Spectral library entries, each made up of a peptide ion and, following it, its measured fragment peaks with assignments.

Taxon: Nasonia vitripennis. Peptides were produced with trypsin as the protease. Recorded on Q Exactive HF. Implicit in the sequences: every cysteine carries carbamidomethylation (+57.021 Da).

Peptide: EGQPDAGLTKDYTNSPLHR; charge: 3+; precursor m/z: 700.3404
1. (147.113 8)
2. (159.075 6) a_2
3. (169.061 18) b_2-H2O
4. (175.119 22) y_1
5. (186.087 24) internal GQ
6. (213.087 11) internal PD
7. (229.117 7)
8. (240.133 5)
9. (284.121 6)
10. (297.119 29) b_3-H2O
11. (315.129 15) b_3
12. (315.201 9)
13. (366.175 5)
14. (387.184 5)
15. (426.231 6)
16. (478.276 17)
17. (501.315 9)
18. (522.317 22) y_4
19. (523.314 5)
20. (595.630 12)
21. (609.349 10) y_5
22. (629.377 11)
23. (630.368 6)
24. (632.309 6)
25. (663.384 6)
26. (666.340 8) y_11 2+
27. (666.831 6)
28. (683.357 7)
29. (691.334 5)
30. (692.851 7)
31. (704.383 6)
32. (723.391 18) y_6
33. (724.381 6)
34. (726.862 16)
35. (751.392 18) y_13 2+
36. (752.407 9)
37. (778.412 7)
38. (786.909 22) y_14 2+
39. (787.409 27) y_14 2+ iso1
40. (788.392 6)
41. (798.399 7)
42. (799.389 6)
43. (808.395 14)
44. (815.447 6)
45. (824.439 13) y_7
46. (825.492 15)
47. (835.433 8)
48. (836.420 6)
49. (844.425 13) y_15 2+
50. (883.949 9) y_16-H2O 2+
51. (884.447 13) y_16-NH3 2+
52. (892.949 100) y_16 2+
53. (913.434 5)
54. (922.466 10)
55. (943.498 6)
56. (951.440 6)
57. (987.501 13) y_8
58. (988.488 5)
59. (1023.532 8)
60. (1066.483 10)
61. (1102.525 17) y_9
62. (1103.545 9)
63. (1230.608 6)
64. (1331.668 8) y_11
Match confidence: 0.99

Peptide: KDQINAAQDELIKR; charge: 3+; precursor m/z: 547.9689
1. (129.102 84)
2. (136.076 23)
3. (145.097 71)
4. (147.113 6)
5. (173.092 75)
6. (175.119 40) y_1
7. (200.103 5) internal AQ
8. (207.113 12)
9. (226.118 7) b_2-H2O
10. (227.065 4) internal DE-H2O
11. (244.092 35) internal DQ
12. (244.128 35) b_2
13. (245.075 4) internal DE
14. (245.135 5)
15. (300.159 17) b_5 2+
16. (302.506 10)
17. (303.214 24) y_2
18. (320.710 13) y_5-H2O 2+
19. (329.715 5) y_5 2+
20. (335.679 18) b_6 2+
21. (357.178 5) internal DQI
22. (371.196 5) b_7 2+
23. (372.186 5) b_3
24. (387.228 5) y_6 2+
25. (416.297 45) y_3
26. (442.252 11) y_7-H2O 2+
27. (442.748 23) y_7-NH3 2+
28. (443.244 6)
29. (451.257 12) y_7 2+
30. (485.270 13) b_4
31. (486.775 10) y_8 2+
32. (489.264 22)
33. (529.383 42) y_4
34. (542.286 6) prec-NH3 3+
35. (542.627 11)
36. (579.318 10) y_10 2+
37. (582.287 21) b_5-NH3
38. (590.313 17)
39. (599.309 26) b_5
40. (635.864 5) y_11 2+
41. (640.416 5) y_5-H2O
42. (653.325 21) b_6-NH3
43. (658.422 41) y_5
44. (670.349 59) b_6
45. (689.385 43)
46. (690.376 5)
47. (691.375 13) y_12-NH3 2+
48. (713.384 6)
49. (724.362 17) b_7-NH3
50. (741.390 33) b_7
51. (756.422 6) y_6-NH3
52. (757.400 19) y_13 2+
53. (773.450 100) y_6
54. (801.414 13)
55. (802.425 23)
56. (845.432 15)
57. (852.441 40)
58. (884.477 27) y_7-NH3
59. (901.505 50) y_7
60. (923.479 72)
61. (972.541 20) y_8
62. (984.468 14) b_9
63. (1113.525 4) b_10
64. (1157.635 7) y_10
Match confidence: 0.99

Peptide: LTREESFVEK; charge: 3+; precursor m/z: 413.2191
1. (86.097 100) imm. L/I
2. (101.071 4)
3. (102.055 10) imm. E
4. (110.071 18)
5. (116.071 4)
6. (120.081 29) imm. F
7. (126.055 5)
8. (129.102 48) y_1-H2O
9. (130.086 23) y_1-NH3
10. (136.076 11)
11. (143.081 4)
12. (143.118 10)
13. (147.113 43) y_1
14. (154.050 6)
15. (155.118 2)
16. (157.133 4)
17. (171.077 7)
18. (171.113 4)
19. (173.128 12)
20. (175.119 11)
21. (183.149 4)
22. (187.108 9)
23. (187.144 29) a_2
24. (189.087 25) internal ES-CO
25. (199.180 5)
26. (200.139 16)
27. (201.123 13)
28. (204.134 9)
29. (207.112 2)
30. (215.139 8) b_2
31. (217.081 11) internal ES
32. (228.133 4)
33. (240.133 8)
34. (258.144 19) y_2-H2O
35. (276.153 14) y_2
36. (294.180 4)
37. (315.166 5) b_5 2+
38. (357.250 4)
39. (375.224 12) y_3
40. (403.701 2)
41. (408.225 8)
42. (409.219 4)
43. (452.226 4)
44. (465.768 4)
45. (473.307 10)
46. (507.290 5)
47. (512.260 11) y_8 2+
48. (516.241 6) internal TREE
49. (522.289 7) y_4
50. (553.776 12) y_9-H2O 2+
51. (562.782 71) y_9 2+
52. (565.310 10)
53. (567.772 5)
54. (599.351 13)
55. (608.340 23)
56. (609.312 18)
57. (610.290 14)
58. (629.328 4) b_5
59. (698.341 2) b_6-H2O
60. (716.354 6) b_6
61. (750.345 8)
62. (821.412 6)
63. (849.409 11) y_7-H2O
64. (978.446 8)
Match confidence: 0.99

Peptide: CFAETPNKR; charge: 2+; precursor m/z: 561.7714
1. (84.081 19) imm. K-NH3
2. (86.097 35)
3. (110.071 13)
4. (120.081 25) imm. F
5. (129.102 33)
6. (130.086 3)
7. (133.043 18) a_1
8. (147.112 16)
9. (157.133 4)
10. (175.119 21) y_1
11. (189.102 8)
12. (191.117 17) internal FA-CO
13. (217.096 10)
14. (219.112 22) internal FA
15. (248.160 18)
16. (262.101 3)
17. (263.083 5)
18. (280.111 100) a_2
19. (308.105 36) b_2
20. (379.142 35) b_3
21. (408.217 6) y_7 2+
22. (481.754 11) y_8 2+
23. (498.279 5)
24. (508.184 4) b_4
25. (514.308 38) y_4
26. (544.255 5)
27. (552.266 9)
28. (552.765 18) prec-H2O 2+
29. (553.259 20) prec-NH3 2+
30. (571.330 3)
31. (615.355 41) y_5
32. (666.298 3)
33. (693.334 4)
34. (705.347 5)
35. (744.401 41) y_6
36. (784.849 14)
37. (785.365 16)
38. (797.423 3) y_7-H2O
39. (798.418 4)
40. (807.379 14)
41. (815.435 91) y_7
42. (877.395 3)
43. (906.456 11)
44. (962.490 5)
Match confidence: 0.99

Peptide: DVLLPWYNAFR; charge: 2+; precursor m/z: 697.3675
1. (101.071 3)
2. (102.055 5)
3. (104.053 6)
4. (110.071 10)
5. (120.081 36) imm. F
6. (129.102 24)
7. (130.065 4)
8. (130.086 6)
9. (136.075 30) imm. Y
10. (143.117 9)
11. (147.112 9)
12. (159.091 7) imm. W
13. (169.133 5)
14. (171.112 9)
15. (173.128 5)
16. (175.118 15) y_1
17. (185.163 5) internal VL-CO
18. (187.107 26) a_2
19. (187.144 4)
20. (197.127 6)
21. (199.180 9)
22. (201.122 8)
23. (207.111 4)
24. (207.158 4)
25. (210.086 3)
26. (213.159 5) internal VL
27. (215.102 64) b_2
28. (215.139 4)
29. (217.136 4)
30. (228.097 6)
31. (229.117 4)
32. (249.159 4)
33. (256.146 3)
34. (284.137 5) internal PW
35. (284.197 2)
36. (294.180 5)
37. (302.457 2)
38. (319.119 8)
39. (328.186 51) b_3
40. (347.116 4)
41. (477.234 17) y_7 2+
42. (625.374 7)
43. (626.302 2)
44. (633.265 4)
45. (639.795 6)
46. (670.326 10) y_5
47. (738.475 8)
48. (819.443 5)
49. (851.540 6)
50. (856.403 8) y_6
51. (857.418 5)
52. (867.981 9)
53. (933.546 5)
54. (936.433 2) y_7-NH3
55. (953.460 100) y_7
56. (998.606 4)
57. (1046.629 3)
58. (1066.539 9) y_8
59. (1067.529 5)
60. (1113.652 9)
61. (1130.553 4)
62. (1179.622 4) y_9
63. (1226.717 5)
64. (1229.635 2)
Match confidence: 0.99